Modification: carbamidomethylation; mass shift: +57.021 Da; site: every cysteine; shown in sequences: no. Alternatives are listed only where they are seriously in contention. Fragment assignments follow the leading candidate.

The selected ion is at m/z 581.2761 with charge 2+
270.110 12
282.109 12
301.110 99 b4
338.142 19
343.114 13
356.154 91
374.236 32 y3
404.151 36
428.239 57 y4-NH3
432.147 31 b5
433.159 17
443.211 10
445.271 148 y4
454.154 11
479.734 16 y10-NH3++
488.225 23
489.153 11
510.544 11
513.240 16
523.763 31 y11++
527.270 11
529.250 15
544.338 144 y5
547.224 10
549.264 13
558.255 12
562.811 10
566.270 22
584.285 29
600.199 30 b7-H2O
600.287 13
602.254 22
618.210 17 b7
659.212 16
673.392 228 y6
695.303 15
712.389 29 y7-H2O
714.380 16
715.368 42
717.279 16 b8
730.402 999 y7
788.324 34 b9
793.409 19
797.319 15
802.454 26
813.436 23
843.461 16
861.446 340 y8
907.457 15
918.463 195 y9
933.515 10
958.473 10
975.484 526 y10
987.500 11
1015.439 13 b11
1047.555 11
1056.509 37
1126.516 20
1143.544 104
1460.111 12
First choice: DAGGMGEVANLK (0.99)
Formula: C47H80N14O18S
Calculated monoisotopic mass: 1160.5496 Da
Error: -10.3 ppm
Explained intensity: 78%
Protein: Endoplasmic reticulum transmembrane protein (PDIGIT_LOCUS12859, A0A9W4XVQ4)
Precursor neutral mass: 1160.538 Da

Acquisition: Sample: Periconia digitata. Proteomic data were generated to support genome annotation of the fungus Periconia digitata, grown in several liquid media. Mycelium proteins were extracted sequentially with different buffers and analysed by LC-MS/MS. Proteolysis: trypsin. Instrument = timsTOF Pro.